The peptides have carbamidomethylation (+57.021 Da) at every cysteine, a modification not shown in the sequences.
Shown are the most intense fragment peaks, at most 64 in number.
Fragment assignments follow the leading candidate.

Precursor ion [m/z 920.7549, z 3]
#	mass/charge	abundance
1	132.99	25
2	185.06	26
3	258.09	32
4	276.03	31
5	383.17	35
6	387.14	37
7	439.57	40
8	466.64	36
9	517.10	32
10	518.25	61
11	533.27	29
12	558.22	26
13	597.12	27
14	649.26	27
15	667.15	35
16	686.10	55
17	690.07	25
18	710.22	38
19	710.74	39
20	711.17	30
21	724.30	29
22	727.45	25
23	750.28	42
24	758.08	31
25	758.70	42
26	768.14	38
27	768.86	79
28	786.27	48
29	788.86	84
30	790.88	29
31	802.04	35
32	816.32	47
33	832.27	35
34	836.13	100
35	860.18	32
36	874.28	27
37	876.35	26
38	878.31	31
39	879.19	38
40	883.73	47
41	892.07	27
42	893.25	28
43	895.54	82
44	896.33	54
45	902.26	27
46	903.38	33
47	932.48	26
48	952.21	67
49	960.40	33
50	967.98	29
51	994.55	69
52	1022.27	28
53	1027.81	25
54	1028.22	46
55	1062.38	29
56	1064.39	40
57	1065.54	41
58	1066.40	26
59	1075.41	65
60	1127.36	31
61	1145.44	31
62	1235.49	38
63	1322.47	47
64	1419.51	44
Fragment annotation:
y2 +EK: 276.03
y4 +IE: 518.25
y7 +GQI: 816.32
y8 +S: 903.38
y9 +G: 960.40
y10 +N[+0.9840]: 1075.41
y11 +C: 1235.49
y12 +S: 1322.47
y13 +P: 1419.51
y13++: 710.22
y16++ +SVC: 883.73
b6: 667.15
b7 +T: 768.14
b20++: 1065.54
y16-H2O++: 874.28
b6-H2O: 649.26
b7-H2O: 750.28
b8-H2O: 878.31
b10-H2O: 1064.39
b16-H2O++: 892.07
Sequence: TPFSSFTQVSVCPSCN[+0.9840]GSGQIIEEK
Confidence: firm
Mods: deamidation on N16 | Matched intensity: 31% | Cleavages seen: 13 of 24 | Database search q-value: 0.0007 | Protein: Chaperone protein DnaJ (dnaJ, Q114R3) | Position in protein: 177-201 | Measured neutral mass: 2759.243 Da

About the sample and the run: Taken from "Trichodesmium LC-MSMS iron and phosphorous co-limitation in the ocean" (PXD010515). The material is from Trichodesmium erythraeum IMS101. Experimental condition: strain: IMS101. Protease: trypsin. Data acquired on Orbitrap Fusion. Low-resolution MS/MS; allow 0.5 m/z on fragment masses.